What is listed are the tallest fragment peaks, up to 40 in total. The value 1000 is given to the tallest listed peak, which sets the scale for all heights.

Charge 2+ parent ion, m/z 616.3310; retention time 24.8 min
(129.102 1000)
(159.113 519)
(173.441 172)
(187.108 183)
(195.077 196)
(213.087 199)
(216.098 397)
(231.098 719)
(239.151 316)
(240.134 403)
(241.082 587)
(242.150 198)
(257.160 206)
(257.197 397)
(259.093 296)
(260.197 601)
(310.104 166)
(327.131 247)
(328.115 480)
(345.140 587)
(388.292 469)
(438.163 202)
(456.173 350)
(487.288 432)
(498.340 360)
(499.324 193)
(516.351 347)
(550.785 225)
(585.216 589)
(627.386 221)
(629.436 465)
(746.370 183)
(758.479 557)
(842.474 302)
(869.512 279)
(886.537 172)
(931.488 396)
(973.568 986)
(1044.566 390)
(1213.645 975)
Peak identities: {"y2 +KL": 260.197, "y3 +K": 388.292, "y4 +Q": 516.351, "y5 +I": 629.436, "y6 +E": 758.479, "y7 +Q": 886.537, "y8 +S": 973.568, "y8++": 487.288, "b2 +EE": 259.093, "b9++": 550.785, "y4-H2O": 498.340, "y4-NH3": 499.324, "y7-NH3": 869.512, "b2-H2O": 241.082, "b3-H2O": 328.115, "b4-H2O": 456.173, "b5-H2O": 585.216, "a2": 231.098, "int SQ": 216.098, "int IQ": 242.150, "int QK": 257.160, "int KK": 257.197, "int ESQ-H2O": 327.131, "int ESQ": 345.140}
Peptide call: EESQEIQKKL (99%)
Formula: C52H90N14O20
Cleavages seen: 8 of 9
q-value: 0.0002
Taxon: Homo sapiens
Measured neutral mass: 1230.647 Da
Order not shown by the fragments: none

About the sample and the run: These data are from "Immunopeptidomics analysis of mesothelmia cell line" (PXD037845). Organism of origin: Homo sapiens. Protease digestion: not performed. Source instrument: Orbitrap Fusion.